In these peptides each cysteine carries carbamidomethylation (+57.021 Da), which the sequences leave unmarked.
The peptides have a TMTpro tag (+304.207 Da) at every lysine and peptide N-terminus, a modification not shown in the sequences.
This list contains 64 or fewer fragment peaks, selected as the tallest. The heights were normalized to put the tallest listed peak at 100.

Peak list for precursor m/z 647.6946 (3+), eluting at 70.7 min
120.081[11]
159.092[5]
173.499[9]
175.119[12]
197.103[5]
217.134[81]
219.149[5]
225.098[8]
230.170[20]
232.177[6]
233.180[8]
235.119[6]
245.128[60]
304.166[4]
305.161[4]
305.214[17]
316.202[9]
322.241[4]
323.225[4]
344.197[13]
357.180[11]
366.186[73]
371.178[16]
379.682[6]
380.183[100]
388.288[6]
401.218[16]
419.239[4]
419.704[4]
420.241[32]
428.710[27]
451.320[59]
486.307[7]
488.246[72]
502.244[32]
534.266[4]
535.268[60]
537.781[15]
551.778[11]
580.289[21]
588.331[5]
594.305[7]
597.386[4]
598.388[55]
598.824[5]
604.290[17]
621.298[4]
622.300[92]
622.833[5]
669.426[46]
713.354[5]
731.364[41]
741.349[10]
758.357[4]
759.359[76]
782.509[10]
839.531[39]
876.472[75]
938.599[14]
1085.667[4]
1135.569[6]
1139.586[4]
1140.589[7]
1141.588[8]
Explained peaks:
- Imm-F, 120.081
- int. SH-CO, 197.103
- int. PF-CO, 217.134
- int. SH, 225.098
- int. HP, 235.119
- int. PF, 245.128
- int. FVG, 304.166
- intact tag, 305.214
- int. PFV, 344.197
- b4-H2O 2+, 371.178
- b4 2+, 380.183
- int. PFVG, 401.218
- b5-H2O 2+, 419.704
- b1, 420.241
- b5 2+, 428.710
- y1, 451.320
- b6 2+, 502.244
- b2, 535.268
- b7 2+, 551.778
- b8 2+, 580.289
- a3, 594.305
- y2, 598.388
- b3-H2O, 604.290
- b3, 622.300
- y3, 669.426
- a4, 731.364
- b4-H2O, 741.349
- b4, 759.359
- y4, 782.509
- y5, 839.531
- y6, 938.599
- y7, 1085.667
Candidate peptides:
1. DDSHPFVGLAFK | 0.99
Modifications: only the fixed ones | Precursor error: -1.7 ppm | Bond coverage: 11 of 11 | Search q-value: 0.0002

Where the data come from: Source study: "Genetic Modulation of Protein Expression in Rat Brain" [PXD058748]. Material from Rattus norvegicus was analysed. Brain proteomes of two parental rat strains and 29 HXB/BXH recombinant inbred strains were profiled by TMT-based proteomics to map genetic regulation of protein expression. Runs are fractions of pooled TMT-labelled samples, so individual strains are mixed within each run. Recorded for this sample: material: whole brain. Proteins were subjected to digestion with trypsin. Instrument: Orbitrap Fusion (fragmentation by HCD).